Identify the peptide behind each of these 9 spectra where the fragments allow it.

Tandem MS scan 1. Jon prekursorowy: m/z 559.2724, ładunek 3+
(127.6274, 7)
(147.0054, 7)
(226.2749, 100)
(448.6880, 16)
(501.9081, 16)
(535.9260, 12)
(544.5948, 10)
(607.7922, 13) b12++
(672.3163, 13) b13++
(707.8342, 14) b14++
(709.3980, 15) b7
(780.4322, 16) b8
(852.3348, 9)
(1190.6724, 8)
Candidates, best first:
#1 IERPAAAAPAVEEAATA with a potassium ion in place of a proton (+37.956 Da); the site is not settled (uncertain, 40%)
#2 anything else (uncertain, 60%)

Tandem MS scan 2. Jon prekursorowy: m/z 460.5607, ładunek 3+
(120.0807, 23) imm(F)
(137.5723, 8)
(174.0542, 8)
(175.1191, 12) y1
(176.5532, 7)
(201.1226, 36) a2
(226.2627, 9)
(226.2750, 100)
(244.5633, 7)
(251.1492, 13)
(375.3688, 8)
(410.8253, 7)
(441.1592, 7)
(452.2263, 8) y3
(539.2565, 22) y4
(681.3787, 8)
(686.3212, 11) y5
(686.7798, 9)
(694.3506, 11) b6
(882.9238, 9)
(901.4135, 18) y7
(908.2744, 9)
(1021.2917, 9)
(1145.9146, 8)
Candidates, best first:
#1 DLLHSQFSSW(+3.99)R (probable, 90%)

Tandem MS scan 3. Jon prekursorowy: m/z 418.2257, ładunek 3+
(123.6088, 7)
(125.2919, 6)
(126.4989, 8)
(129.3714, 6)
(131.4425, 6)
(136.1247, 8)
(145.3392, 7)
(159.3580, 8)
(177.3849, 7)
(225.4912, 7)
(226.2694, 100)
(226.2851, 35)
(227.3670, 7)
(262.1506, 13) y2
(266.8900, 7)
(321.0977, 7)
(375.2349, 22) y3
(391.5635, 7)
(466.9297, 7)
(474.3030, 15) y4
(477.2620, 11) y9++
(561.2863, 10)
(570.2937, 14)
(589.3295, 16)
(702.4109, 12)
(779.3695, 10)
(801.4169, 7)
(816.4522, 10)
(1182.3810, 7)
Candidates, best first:
#1 QLGYATGSVLSR via the M+1 peak (favoured, 65%)
#2 Q(+0.98)LGYATGSVLSR (outside chance, 10%)
#3 anything else (outside chance, 25%)

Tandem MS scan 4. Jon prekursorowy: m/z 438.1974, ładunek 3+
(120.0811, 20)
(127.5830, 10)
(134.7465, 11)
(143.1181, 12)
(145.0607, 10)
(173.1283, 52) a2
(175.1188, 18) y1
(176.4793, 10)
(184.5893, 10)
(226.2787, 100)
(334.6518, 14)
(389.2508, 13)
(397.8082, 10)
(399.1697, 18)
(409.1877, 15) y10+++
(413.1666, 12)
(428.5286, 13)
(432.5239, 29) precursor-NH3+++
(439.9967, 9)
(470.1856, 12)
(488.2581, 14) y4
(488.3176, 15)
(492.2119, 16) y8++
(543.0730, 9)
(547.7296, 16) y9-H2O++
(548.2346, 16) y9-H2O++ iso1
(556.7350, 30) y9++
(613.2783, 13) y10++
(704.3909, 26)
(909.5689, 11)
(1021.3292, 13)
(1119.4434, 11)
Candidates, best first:
#1 SLESLQENAQR with a calcium ion in place of two protons (+37.947 Da); the site is not settled (probable, 90%)

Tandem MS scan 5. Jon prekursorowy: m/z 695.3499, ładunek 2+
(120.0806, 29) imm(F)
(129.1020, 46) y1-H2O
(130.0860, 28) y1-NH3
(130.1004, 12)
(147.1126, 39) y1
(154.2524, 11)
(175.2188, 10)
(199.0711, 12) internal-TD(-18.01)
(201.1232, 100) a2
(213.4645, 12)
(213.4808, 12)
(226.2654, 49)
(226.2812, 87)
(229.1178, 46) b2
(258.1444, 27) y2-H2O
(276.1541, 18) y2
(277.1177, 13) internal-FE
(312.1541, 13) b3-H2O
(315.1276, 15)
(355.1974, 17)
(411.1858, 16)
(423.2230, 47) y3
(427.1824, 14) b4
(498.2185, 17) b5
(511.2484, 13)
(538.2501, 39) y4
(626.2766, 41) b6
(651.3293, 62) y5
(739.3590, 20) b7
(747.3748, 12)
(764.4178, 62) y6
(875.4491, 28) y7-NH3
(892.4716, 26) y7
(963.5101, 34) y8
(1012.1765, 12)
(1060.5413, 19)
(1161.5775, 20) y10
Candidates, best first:
#1 DLTD(-18.01)AQILDFEK (favoured, 80%)
#2 DLT(-18.01)DAQILDFEK (outside chance, 10%)

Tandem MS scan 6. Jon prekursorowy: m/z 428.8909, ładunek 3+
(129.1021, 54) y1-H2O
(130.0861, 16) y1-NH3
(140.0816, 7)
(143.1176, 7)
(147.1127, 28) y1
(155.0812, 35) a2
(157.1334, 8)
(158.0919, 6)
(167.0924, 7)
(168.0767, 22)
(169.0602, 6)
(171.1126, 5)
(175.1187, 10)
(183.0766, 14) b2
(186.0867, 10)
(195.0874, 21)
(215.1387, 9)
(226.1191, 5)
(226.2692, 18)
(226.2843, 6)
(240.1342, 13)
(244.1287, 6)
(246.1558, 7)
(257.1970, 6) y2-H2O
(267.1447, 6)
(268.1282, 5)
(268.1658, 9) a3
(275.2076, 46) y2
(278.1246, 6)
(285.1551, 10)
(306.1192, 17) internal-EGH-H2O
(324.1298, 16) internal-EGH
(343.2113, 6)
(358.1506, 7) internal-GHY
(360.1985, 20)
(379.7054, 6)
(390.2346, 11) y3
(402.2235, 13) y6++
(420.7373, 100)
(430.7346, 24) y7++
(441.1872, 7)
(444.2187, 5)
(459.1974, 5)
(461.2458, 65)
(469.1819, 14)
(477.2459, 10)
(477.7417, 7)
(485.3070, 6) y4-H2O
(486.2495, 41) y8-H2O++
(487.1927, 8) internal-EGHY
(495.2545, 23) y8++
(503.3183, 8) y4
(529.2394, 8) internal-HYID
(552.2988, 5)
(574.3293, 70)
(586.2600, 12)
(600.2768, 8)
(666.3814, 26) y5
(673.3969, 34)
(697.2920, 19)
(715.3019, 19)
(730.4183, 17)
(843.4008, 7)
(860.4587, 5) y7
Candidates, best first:
#1 (-18.01)-EAIEGHYIDKK (favoured, 70%)
#2 anything else (outside chance, 30%)

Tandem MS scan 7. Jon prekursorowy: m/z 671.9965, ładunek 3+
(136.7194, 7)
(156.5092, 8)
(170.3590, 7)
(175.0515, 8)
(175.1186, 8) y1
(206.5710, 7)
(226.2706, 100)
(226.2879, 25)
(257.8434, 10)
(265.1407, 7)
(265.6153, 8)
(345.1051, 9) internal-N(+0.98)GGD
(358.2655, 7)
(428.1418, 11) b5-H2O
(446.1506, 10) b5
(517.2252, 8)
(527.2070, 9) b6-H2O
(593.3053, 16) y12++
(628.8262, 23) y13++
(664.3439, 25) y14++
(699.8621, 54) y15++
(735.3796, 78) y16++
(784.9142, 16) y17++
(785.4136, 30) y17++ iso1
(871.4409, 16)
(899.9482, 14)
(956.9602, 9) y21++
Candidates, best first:
#1 TN(+0.98)GGDVAAAAAGGTQAGRPTNR (probable, 90%)

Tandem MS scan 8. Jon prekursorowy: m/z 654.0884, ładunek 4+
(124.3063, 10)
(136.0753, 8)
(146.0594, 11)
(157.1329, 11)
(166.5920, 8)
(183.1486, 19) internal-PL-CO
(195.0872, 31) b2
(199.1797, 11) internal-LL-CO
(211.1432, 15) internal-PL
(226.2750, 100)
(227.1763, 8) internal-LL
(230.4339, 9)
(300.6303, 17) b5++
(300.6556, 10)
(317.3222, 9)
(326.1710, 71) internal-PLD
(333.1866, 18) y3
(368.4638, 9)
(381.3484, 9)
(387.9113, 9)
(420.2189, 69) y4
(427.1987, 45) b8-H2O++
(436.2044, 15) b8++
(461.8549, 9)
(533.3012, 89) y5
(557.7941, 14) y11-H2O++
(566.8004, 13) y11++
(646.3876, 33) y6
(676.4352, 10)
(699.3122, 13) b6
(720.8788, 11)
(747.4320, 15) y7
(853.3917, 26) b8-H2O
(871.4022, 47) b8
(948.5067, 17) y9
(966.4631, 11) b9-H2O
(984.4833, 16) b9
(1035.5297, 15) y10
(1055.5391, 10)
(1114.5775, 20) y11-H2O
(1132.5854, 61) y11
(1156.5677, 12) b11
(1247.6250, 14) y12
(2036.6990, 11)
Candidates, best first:
#1 GHTNW(+3.99)VTAIATPLDPSSNTLLSASR (probable, 85%)
#2 anything else (outside chance, 15%)

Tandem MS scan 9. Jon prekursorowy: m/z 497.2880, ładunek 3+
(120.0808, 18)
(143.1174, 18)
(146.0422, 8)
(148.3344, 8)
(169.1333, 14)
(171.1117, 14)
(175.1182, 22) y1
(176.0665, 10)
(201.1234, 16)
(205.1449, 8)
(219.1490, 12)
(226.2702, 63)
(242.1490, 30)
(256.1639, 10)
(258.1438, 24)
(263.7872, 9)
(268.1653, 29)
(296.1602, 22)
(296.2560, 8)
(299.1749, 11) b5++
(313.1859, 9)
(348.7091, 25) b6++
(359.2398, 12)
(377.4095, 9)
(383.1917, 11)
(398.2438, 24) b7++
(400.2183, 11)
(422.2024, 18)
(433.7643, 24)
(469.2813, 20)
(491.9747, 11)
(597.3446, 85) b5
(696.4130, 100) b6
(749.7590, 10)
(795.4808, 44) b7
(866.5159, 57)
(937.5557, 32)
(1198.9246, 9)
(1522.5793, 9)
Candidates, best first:
#1 LMRVPVVQNYLR via the M+2 peak (uncertain, 45%)
#2 anything else (uncertain, 55%)

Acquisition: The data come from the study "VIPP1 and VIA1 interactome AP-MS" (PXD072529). Species in the dataset: Synechocystis sp. PCC 6803 and Chlamydomonas reinhardtii. The study identifies interaction partners of the chloroplast protein VIA1 and the thylakoid remodelling factor VIPP1, using FLAG and anti-VIPP1 co-immunoprecipitation with mass spectrometry in Chlamydomonas reinhardtii under standard and high light, in wild type and via1 backgrounds, with bead-only or untagged controls. A FLAG IP of a tagged VIA1 ortholog in Synechocystis sp. PCC 6803 tests conservation. Sample conditions: extract: co-immunoprecipitation eluate, in-gel trypsin digest. The sample was digested using trypsin. MS2 fragmentation method: HCD.